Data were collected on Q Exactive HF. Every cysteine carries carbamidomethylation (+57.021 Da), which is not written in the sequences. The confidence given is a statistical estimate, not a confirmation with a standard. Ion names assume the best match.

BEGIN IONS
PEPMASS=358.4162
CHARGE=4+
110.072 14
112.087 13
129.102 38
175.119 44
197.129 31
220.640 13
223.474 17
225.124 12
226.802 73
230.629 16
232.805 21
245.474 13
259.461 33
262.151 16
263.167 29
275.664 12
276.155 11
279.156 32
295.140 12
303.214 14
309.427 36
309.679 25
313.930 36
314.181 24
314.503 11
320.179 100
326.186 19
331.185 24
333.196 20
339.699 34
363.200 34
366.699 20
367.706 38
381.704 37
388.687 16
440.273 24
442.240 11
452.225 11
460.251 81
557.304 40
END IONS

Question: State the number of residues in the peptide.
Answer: 11 residues.

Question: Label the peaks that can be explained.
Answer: 460.25 is y4+ | 175.12 is y1+ | 557.30 is y5+ | 363.20 is y3+ | 279.16 is y5++ | 262.15 is y2+ | 230.63 is y4++ | 388.69 is b6-H3PO4++ | 112.09 is imm R-NH3 | 442.24 is y4-H2O+

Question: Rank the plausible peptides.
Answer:
- RGRS(ph)RT(ph)PPTSR, 99%

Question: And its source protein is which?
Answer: Serine/arginine repetitive matrix protein 2 (SRRM2, Q9UQ35), residues 1839 to 1849.